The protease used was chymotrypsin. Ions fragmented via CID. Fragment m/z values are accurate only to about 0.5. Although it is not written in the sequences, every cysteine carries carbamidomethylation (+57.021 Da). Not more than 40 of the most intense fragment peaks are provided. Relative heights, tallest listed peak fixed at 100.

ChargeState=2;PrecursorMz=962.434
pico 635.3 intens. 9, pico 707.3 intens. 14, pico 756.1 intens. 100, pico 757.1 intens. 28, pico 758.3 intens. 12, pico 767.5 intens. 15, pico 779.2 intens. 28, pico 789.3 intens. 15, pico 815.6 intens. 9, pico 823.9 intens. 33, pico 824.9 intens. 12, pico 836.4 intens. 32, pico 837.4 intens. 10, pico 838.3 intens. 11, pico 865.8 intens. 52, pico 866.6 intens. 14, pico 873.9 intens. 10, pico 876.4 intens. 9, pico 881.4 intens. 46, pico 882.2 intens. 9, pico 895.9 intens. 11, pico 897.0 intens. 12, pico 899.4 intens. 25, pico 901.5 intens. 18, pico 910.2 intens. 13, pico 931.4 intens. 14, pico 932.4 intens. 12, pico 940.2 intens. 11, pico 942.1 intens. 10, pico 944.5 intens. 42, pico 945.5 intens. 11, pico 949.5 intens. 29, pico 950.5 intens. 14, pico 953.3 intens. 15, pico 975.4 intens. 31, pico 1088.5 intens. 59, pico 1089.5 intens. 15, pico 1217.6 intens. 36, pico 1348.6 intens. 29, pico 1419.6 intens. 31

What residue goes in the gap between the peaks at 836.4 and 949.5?
The gap comes to 113.1. The residue that fits is leucine or isoleucine (L/I), residue mass 113.1.

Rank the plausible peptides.
WCDAKQSVIEMANLDGS
P(correct): 99%

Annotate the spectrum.
1088.5	b9
881.4	b15++
1217.6	b10
823.9	b14++
836.4	y8
1419.6	b12
975.4	b8
949.5	y9
1348.6	b11
767.5	b13++
789.3	b6
953.3	precursor-H2O++
1089.5	b9 M+1
707.3	y7
931.4	y9-H2O
950.5	y9 M+1
910.2	b16++
837.4	y8 M+1
876.4	b7

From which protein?
Pro-epidermal growth factor (EGF, P01133), residues 658 to 674.

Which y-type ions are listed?
y7, y8 and y9.

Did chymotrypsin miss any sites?
Missed sites: 2, after W1 and L14.

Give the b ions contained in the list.
b6, b7, b8, b9, b10, b11, b12, b13, b14, b15 and b16.